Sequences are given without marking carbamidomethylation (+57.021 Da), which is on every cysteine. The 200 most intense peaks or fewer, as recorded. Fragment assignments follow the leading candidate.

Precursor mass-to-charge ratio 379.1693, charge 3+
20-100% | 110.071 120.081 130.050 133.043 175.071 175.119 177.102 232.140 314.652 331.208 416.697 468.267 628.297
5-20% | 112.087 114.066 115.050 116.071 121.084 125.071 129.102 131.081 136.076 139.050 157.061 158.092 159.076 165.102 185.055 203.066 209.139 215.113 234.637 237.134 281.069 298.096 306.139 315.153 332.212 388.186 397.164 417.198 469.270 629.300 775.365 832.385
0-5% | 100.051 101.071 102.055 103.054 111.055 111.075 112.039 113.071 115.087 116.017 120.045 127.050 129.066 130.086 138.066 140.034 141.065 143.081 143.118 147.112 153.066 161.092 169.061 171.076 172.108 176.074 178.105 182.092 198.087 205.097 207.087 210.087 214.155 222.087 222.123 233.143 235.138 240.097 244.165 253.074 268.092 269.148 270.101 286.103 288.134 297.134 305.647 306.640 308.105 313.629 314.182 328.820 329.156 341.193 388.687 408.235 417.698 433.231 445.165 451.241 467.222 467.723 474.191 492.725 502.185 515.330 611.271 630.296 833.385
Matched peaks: [(175.119, "y1"), (232.140, "y2"), (331.208, "y3"), (468.267, "y4"), (234.637, "y4^2"), (628.297, "y5"), (314.652, "y5^2"), (775.365, "y6"), (388.186, "y6^2"), (832.385, "y7"), (416.697, "y7^2"), (467.222, "y8^2"), (203.066, "b2"), (158.092, "y1-NH3"), (215.113, "y2-NH3"), (314.182, "y3-NH3"), (451.241, "y4-NH3"), (611.271, "y5-NH3"), (306.139, "y5-NH3^2"), (185.055, "b2-H2O"), (286.103, "b3-H2O"), (175.071, "a2"), (131.081, "TG-CO internal"), (141.065, "TG-H2O internal"), (159.076, "TG internal"), (177.102, "GF-CO internal"), (205.097, "GF internal"), (209.139, "HV-CO internal"), (237.134, "HV internal"), (270.101, "CH-CO internal"), (298.096, "CH internal"), (308.105, "FC internal"), (397.164, "CHV internal"), (445.165, "FCH internal"), (502.185, "GFCH internal"), (110.071, "imm(H)"), (112.087, "imm(R-NH3)"), (120.081, "imm(F)"), (133.043, "imm(C(cam))"), (111.075, "imm(H) isotope"), (121.084, "imm(F) isotope"), (176.074, "a2 isotope"), (178.105, "GF-CO internal isotope"), (233.143, "y2 isotope"), (235.138, "y4^2 isotope"), (306.640, "y5-NH3^2 isotope"), (315.153, "y5^2 isotope"), (332.212, "y3 isotope"), (388.687, "y6^2 isotope"), (417.198, "y7^2 isotope"), (417.698, "y7^2 2nd isotope"), (467.723, "y8^2 isotope"), (469.270, "y4 isotope"), (629.300, "y5 isotope"), (833.385, "y7 isotope")]
Top candidate: DSTGFCHVGR - 99%
Intensity explained: 73%
Bonds covered: 8 of 9

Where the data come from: Taxon: Rattus norvegicus. Conditions of this sample: method: nanoLC-MS/MS, data-dependent acquisition, label-free. Digestion of the proteins employed trypsin.